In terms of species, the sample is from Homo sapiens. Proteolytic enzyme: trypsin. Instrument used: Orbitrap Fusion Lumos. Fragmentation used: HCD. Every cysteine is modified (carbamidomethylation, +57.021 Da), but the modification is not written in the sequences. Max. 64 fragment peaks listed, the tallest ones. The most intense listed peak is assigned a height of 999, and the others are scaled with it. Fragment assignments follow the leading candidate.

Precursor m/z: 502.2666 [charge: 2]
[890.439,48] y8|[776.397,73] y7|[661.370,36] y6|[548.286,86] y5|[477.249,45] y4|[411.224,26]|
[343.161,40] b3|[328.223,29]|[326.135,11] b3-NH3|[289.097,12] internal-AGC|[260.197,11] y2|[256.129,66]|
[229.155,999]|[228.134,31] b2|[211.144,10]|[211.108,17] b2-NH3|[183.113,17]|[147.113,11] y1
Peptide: LNDLAGCIK
Conf.: very strong
Modifications: only the fixed ones
Chemical formula: C42H74N12O14S
Error: +1.8 ppm
Protein match: Aldehyde dehydrogenase 1A1 (ALDH1A1, P00352)
Location: 120-128
Neutral mass: 1002.519 Da